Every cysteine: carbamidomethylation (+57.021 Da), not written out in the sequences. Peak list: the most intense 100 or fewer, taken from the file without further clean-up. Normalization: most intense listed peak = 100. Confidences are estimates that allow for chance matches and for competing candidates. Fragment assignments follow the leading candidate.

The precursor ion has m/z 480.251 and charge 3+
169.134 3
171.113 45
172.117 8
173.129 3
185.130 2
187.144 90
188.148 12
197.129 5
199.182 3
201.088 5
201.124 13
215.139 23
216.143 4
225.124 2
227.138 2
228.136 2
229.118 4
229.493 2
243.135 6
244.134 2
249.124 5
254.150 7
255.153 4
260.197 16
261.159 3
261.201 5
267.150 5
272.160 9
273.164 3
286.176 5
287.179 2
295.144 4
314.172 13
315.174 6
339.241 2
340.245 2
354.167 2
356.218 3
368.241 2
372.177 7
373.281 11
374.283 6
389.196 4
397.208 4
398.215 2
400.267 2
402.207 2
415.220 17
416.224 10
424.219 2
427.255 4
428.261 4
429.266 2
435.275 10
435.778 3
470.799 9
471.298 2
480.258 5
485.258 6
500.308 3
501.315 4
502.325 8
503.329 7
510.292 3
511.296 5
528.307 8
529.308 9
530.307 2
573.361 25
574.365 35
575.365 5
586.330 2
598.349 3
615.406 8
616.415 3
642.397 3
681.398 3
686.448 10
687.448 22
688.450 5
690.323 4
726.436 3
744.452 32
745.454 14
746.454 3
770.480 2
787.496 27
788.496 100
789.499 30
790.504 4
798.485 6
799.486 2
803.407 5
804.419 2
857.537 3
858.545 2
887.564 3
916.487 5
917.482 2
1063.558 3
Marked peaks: 201.12 a2, 229.12 b2, 261.16 y2, 402.21 y6++, 424.22 y3, 690.32 y5, 803.41 y6, 916.49 y7, 917.48 y7 isotope, 1063.56 y8
Sequences that fit:
* VEFFLLHEYNK: 90%
Monoisotopic mass: 1437.7293 Da
Share of listed intensity explained: 5%
Bonds covered: 7 of 10
Neutral mass: 1437.731 Da
Apparently also in the isolation window: AVTLAEIIK, charge 2, m/z 479.30; its peaks: 171.11 b2, 260.20 y2, 272.16 b3, 373.28 y3, 502.33 y4, 573.36 y5, 686.45 y6, 787.50 y7

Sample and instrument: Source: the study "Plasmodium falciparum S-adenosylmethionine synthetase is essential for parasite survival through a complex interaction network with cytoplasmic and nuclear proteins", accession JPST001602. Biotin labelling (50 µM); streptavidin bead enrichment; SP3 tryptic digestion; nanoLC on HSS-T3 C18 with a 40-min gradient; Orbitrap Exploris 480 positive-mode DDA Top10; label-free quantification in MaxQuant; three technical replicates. Sample conditions: organism: Plasmodium falciparum; strain: NF54; extract: streptavidin pull-down of biotinylated proteins; method: nanoLC-MS/MS Orbitrap Exploris 480 DDA positive mode. Cleavage enzyme: trypsin. Note that fragmentation was by HCD.